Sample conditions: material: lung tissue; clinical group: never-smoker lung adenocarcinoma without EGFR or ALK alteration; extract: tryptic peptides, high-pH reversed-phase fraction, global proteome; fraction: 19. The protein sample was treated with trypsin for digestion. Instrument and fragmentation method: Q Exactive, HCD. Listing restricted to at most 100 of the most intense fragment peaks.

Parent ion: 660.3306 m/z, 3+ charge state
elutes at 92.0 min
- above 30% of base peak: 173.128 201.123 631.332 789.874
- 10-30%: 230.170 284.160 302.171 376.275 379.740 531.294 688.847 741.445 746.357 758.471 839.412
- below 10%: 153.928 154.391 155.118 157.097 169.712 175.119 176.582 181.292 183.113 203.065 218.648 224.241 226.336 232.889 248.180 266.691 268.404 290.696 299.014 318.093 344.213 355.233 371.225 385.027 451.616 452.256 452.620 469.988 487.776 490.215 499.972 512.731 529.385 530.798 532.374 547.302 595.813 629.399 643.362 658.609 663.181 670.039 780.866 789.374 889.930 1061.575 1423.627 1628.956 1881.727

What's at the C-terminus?
That is lysine (K).

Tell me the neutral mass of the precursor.
Mass (neutral) 1977.970 Da, computed as (m/z − 1.00728) × 3.

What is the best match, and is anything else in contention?
SLTVSDDAESSEPERK[+229.1629]
How sure: confident, 99%

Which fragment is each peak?
a2	173.128
b2-H2O	183.113
b2	201.123
internal-SD	203.065
whole tag	230.170
y2++	266.691
b3-H2O	284.160
b3	302.171
internal-SDD	318.093
y4-NH3++	371.225
y1	376.275
y4++	379.740
y6++	487.776
y7++	531.294
y2	532.374
y8++	595.813
y9++	631.332
y10++	688.847
y4-NH3	741.445
y11++	746.357
y4	758.471
y12-H2O++	780.866
y12++	789.874
y13++	839.412
y14++	889.930
y7	1061.575

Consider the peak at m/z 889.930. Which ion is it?
m/z 889.930 is identified as y14++, representing the last 14 residues (TVSDDAESSEPERK), charge 2+.

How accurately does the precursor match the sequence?
The calculated m/z equals 660.3304; accordingly, the error equals +0.3 ppm.

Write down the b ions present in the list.
b2 and b3.

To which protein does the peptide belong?
Biorientation of chromosomes in cell division protein 1-like 1 (BOD1L1, Q8NFC6), residues 2954 to 2969.